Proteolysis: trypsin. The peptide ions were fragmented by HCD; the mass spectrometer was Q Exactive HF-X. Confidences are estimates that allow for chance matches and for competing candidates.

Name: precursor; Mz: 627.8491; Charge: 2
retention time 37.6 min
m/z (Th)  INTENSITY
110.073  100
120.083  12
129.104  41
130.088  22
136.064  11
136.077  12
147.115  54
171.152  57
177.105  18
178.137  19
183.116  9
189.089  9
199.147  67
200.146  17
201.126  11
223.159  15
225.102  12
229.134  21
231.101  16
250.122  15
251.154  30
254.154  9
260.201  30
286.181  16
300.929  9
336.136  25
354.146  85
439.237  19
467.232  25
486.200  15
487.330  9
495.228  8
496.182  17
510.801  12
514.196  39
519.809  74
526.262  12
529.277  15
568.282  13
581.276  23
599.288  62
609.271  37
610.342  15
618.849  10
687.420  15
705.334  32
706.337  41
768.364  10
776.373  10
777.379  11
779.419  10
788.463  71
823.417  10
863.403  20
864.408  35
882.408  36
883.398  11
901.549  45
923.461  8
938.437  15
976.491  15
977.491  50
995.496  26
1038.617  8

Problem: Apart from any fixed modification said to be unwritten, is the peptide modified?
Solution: No, there is none to report.

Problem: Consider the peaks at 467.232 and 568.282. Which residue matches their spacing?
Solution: A gap of 101.050 fits threonine (T), residue mass 101.048.

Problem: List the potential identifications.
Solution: SEHLTAENIIK
P(correct): 99%
Next best: nothing close

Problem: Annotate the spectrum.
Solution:
- immonium H, 110.073
- b3, 354.146
- y9++, 519.809
- y7, 788.463
- y1, 147.115
- b9-H2O, 977.491
- y8, 901.549
- y1-H2O, 129.104
- b8, 882.408
- y2, 260.201
- b9, 995.496
- b4, 467.232
- b3-H2O, 336.136
- y1-NH3, 130.088
- a4, 439.237
- internal LTA, 286.181
- y6, 687.420
- b5, 568.282
- y9-H2O++, 510.801
- b7, 768.364
- a2, 189.089
- y4, 487.330
- y9, 1038.617

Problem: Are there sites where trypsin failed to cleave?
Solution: No, none.

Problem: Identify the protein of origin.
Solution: RidA family protein (CNY62_07760, A0A1D2LKI5, Brochothrix thermosphacta), residues 67 to 77; number of other genes with the same peptide: 1.

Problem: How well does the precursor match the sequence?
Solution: Against the calculated m/z of 627.8381, the error is +17.6 ppm.

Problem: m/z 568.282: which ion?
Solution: The ion observed at m/z 568.282 is b5. It represents the first 5 residues (SEHLT), charge 1+.